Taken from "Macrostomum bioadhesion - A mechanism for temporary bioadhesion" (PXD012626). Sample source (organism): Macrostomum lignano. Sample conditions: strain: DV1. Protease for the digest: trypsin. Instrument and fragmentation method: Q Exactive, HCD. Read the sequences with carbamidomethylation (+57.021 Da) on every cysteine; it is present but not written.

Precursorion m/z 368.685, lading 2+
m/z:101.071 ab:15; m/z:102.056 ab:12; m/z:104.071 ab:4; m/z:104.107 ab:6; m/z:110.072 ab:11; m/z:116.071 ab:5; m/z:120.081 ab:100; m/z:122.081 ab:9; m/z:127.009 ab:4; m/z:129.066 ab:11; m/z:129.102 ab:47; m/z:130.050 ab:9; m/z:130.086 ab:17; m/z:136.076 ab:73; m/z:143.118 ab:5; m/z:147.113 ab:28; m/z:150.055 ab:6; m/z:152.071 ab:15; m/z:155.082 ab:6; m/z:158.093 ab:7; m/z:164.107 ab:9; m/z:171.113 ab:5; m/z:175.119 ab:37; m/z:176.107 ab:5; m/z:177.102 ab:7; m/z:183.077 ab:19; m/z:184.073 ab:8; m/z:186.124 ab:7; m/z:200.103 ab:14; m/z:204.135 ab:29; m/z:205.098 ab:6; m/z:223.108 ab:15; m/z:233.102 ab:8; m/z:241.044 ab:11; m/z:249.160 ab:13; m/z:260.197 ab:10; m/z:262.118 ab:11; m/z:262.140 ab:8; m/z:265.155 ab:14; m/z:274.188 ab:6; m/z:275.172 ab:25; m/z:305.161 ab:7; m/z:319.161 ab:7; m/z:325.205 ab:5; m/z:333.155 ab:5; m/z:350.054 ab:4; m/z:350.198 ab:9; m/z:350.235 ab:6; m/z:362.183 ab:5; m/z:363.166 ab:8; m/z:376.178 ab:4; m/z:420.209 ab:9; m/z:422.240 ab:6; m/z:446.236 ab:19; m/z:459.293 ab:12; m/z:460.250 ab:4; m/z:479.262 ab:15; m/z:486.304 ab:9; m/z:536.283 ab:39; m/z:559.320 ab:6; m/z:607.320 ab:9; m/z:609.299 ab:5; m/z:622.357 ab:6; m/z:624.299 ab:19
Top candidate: (ac)-SAGGFAGK - 0.99
Calculated monoisotopic mass: 735.3552 Da | Intensity explained: 43% | Backbone bonds with an ion: 7 of 7 | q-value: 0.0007 | Observed mass: 735.355 Da | Order not fixed by the main ion series: none
Ion assignments:
102.056,a1
120.081,immonium F
129.102,y1-H2O
130.050,b1
130.086,y1-NH3
147.113,y1
183.077,b2-H2O
186.124,y2-H2O
204.135,y2
262.118,int. GGF
275.172,y3
333.155,int. AGGF
422.240,y4
479.262,y5
536.283,y6
607.320,y7